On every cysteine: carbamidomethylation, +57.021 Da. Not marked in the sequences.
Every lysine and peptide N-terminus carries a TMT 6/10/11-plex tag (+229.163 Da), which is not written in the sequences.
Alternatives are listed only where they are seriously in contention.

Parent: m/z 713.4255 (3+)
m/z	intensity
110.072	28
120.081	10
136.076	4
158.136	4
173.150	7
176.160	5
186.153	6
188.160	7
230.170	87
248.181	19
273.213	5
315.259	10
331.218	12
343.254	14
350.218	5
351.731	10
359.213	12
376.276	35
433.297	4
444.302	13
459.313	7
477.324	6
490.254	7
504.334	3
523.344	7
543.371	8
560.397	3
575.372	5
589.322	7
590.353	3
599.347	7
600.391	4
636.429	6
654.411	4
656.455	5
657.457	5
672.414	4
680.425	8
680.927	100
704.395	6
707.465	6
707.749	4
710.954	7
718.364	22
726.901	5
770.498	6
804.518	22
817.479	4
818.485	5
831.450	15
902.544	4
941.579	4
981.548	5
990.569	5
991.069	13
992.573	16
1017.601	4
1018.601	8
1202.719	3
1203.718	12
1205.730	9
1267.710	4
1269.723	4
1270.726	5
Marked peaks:
110.072: imm. H
120.081: imm. F
230.170: whole tag
331.218: a1
359.213: b1
376.276: y1
490.254: b2
523.344: y2
589.322: b3
599.347: b8++
636.429: y3
654.411: y9++
707.465: y4
707.749: prec-NH3+++
710.954: y10++
718.364: b4
804.518: y5
831.450: b5
941.579: y6
Potential peptides:
1. EMVELPLRHPALFK | 99%
Modifications: only the fixed ones; Monoisotopic mass: 2137.2487 Da; Precursor mass error: +2.8 ppm; Matched intensity: 43%; Bond coverage: 11 of 13; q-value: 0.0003; Protein: Transitional endoplasmic reticulum ATPase (Vcp, Q01853); Residues: 218-231; Stretches of unproven order: P6-R8

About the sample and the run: The sample is from Mus musculus. Digestion of the proteins employed trypsin. Run on Q Exactive, fragmented with HCD.